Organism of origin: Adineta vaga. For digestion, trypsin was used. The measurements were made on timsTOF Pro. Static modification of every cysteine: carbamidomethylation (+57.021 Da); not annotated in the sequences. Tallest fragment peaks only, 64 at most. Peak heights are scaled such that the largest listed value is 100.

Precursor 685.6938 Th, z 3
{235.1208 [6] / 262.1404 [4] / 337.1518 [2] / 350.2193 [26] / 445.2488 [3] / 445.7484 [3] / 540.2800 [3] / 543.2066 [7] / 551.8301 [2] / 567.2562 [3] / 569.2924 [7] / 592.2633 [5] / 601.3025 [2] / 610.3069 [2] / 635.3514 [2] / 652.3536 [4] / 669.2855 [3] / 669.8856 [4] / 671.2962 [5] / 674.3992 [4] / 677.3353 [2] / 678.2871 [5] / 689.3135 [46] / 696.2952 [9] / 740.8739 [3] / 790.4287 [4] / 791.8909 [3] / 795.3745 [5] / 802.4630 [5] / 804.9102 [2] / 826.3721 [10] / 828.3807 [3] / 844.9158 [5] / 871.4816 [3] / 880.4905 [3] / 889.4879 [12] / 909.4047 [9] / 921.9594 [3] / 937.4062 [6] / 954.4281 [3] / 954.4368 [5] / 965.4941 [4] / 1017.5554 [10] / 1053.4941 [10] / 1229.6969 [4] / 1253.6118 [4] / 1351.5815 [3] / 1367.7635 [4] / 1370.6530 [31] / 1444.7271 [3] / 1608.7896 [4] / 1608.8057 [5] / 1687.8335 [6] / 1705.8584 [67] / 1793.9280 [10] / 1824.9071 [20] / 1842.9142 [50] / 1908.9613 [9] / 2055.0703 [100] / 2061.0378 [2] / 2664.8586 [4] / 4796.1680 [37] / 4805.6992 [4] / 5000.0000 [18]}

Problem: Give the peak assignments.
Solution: 235.1208 HP internal, 262.1404 y2, 350.2193 b3, 445.2488 b9^2, 445.7484 b9^2 iso1, 540.2800 PGAVQS internal, 543.2066 PTNDD internal, 569.2924 y16^3, 592.2633 y5, 671.2962 y6-H2O, 674.3992 b7, 689.3135 y6, 740.8739 y13^2, 802.4630 b8, 804.9102 y15^2, 826.3721 y7, 844.9158 y16-NH3^2, 871.4816 b9-H2O, 889.4879 b9, 921.9594 y17^2, 937.4062 y8-NH3, 954.4281 y8, 1053.4941 y9, 1229.6969 b12, 1253.6118 y11, 1608.8057 y15, 1687.8335 y16-H2O, 1705.8584 y16, 1793.9280 b17, 1824.9071 y17-H2O, 1842.9142 y17, 1908.9613 b18, 2055.0703 parent

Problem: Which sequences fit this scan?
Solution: VIHPGAVQSIVQHPTNDDK, 99%